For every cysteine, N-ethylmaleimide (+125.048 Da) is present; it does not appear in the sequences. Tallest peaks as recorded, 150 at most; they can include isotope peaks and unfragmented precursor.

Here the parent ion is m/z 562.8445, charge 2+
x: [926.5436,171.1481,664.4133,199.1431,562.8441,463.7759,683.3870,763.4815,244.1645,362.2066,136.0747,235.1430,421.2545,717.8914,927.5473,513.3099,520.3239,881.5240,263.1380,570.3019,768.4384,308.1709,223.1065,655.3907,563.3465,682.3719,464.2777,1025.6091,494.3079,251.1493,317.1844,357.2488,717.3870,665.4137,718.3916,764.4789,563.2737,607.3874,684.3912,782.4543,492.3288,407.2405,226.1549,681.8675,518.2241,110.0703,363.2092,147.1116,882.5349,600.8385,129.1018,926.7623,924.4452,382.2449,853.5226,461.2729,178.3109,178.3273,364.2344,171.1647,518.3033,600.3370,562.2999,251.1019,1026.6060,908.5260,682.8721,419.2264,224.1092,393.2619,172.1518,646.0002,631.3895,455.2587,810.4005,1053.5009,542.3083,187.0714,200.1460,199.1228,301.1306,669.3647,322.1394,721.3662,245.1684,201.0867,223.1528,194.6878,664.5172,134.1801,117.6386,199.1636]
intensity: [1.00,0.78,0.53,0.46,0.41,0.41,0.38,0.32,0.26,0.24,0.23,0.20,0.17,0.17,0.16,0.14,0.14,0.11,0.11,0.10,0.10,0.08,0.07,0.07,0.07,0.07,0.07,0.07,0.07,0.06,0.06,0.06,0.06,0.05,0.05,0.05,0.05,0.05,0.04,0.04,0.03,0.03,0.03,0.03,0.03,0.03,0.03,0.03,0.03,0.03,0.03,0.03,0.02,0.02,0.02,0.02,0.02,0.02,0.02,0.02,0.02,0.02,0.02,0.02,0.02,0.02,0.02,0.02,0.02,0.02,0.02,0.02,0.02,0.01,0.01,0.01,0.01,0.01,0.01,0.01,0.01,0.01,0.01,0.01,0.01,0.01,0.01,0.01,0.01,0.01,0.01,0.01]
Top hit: VVYVGIHIPK
Confidence: confident, 99%
Chemical formula: C55H89N13O12; Theoretical neutral mass: 1123.6754 Da; Mass error: -0.8 ppm; Explained intensity: 78%; Bonds covered: 9 of 9
Fragment annotation: 147.1116 = y1, 244.1645 = y2, 357.2488 = y3, 494.3079 = y4, 607.3874 = y5, 664.4133 = y6, 763.4815 = y7, 382.2449 = y7^2, 926.5436 = y8, 463.7759 = y8^2, 1025.6091 = y9, 513.3099 = y9^2, 199.1431 = b2, 362.2066 = b3, 461.2729 = b4, 768.4384 = b7, 881.5240 = b8, 129.1018 = y1-H2O, 226.1549 = y2-H2O, 455.2587 = y8-NH3^2, 171.1481 = a2, 853.5226 = a8, 562.8441 = parent^2, 223.1528 = IH-CO internal, 235.1430 = VY-CO internal, 251.1493 = IH internal, 263.1380 = VY internal, 308.1709 = GIH internal, 364.2344 = IHI internal, 407.2405 = VGIH internal, 419.2264 = VYVG internal, 421.2545 = GIHI internal, 110.0703 = immonium H, 136.0747 = immonium Y, 172.1518 = a2 iso1, 200.1460 = b2 iso1, 245.1684 = y2 iso1, 363.2092 = b3 iso1, 464.2777 = y8^2 iso1, 563.3465 = parent^2 iso1, 665.4137 = y6 iso1, 764.4789 = y7 iso1, 882.5349 = b8 iso1, 927.5473 = y8 iso1, 1026.6060 = y9 iso1

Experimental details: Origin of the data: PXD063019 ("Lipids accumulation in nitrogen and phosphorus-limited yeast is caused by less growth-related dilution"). Species in the dataset: Yarrowia lipolytica and Rhodotorula toruloides. Cryomilled cells lysed in SDS, reduced, NEM-alkylated, methanol-chloroform precipitated, UPS2 spiked, LysC/trypsin digested, medium-pH reverse-phase fractionated into 24 fractions; label-free DDA on nLC-1200 with Orbitrap Fusion Lumos, 90-min gradient. Conditions of this sample: strain: IFO0880; material: cells; method: label-free data-dependent acquisition, Orbitrap Fusion Lumos. The proteins had been digested by trypsin. The spectra were recorded with HCD fragmentation.